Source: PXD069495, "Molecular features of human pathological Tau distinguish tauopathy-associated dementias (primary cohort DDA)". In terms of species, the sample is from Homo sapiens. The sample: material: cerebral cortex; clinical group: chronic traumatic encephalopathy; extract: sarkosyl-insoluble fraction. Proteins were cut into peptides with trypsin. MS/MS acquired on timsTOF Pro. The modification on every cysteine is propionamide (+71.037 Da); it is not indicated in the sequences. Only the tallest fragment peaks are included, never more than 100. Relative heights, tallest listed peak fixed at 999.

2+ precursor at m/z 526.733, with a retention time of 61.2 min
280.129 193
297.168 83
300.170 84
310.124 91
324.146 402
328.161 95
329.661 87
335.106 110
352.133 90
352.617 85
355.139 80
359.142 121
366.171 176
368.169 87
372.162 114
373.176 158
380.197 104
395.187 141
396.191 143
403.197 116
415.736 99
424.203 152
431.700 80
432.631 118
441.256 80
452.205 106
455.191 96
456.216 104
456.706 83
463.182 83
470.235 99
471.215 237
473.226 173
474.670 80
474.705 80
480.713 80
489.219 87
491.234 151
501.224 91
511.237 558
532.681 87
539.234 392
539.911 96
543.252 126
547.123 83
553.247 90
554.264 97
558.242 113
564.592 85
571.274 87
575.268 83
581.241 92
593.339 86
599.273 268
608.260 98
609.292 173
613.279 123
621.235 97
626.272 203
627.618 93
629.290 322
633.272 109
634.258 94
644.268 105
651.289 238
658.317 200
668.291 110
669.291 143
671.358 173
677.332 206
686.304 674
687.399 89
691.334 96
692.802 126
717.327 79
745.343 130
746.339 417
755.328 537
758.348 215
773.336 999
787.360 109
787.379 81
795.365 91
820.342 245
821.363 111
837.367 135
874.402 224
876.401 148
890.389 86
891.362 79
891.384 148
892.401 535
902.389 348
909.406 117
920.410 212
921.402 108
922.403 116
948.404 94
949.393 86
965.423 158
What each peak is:
mz,ion
280.13,y2
452.21,internal GAWH
471.22,internal WHF
474.71,y8-NH3++
511.24,a5
539.23,b5
558.24,internal WHFS
633.27,y5-H2O
634.26,y5-NH3
651.29,y5
668.29,b6-H2O
686.30,b6
745.34,a7
755.33,b7-H2O
773.34,b7
820.34,y6-NH3
837.37,y6
890.39,y7-H2O
891.38,y7-NH3
902.39,b8-H2O
920.41,b8
948.40,y8-NH3
965.42,y8
Rank 1: SGAWHFSFN [almost certain]
Modifications: none
Calculated mass: 1051.4512 Da
Share of listed intensity explained: 37%
Bond coverage: 7 of 8
Organism: Homo sapiens
Specificity: one end was not made by the enzyme
Stretches of unproven order: G2-A3